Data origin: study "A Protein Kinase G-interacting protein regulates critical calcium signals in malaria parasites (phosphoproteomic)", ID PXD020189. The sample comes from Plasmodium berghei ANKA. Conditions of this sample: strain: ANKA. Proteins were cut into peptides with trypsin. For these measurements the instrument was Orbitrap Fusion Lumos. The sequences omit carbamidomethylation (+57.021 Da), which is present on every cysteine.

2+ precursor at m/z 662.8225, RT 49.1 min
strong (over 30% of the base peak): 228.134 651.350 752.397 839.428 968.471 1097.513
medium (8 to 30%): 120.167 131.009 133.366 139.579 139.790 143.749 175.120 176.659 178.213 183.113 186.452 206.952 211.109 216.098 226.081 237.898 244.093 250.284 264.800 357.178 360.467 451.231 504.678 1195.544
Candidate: LNEESTSLFER
Reliability: 99%
Lower-ranked matches: n/a
Molecular formula: C56H89N15O22; Mass error: -0.2 ppm; Cleavages seen: 7 of 10; Taxon: Plasmodium berghei; Order not shown by the fragments: L1-N2, S7-L8, F9-E10
Interpreted peaks: 175.120 y1, 211.109 b2-NH3, 216.098 int NE-CO, 226.081 int NE-H2O, 228.134 b2, 244.093 int NE, 357.178 b3, 451.231 y3, 651.350 y5, 752.397 y6, 839.428 y7, 968.471 y8, 1097.513 y9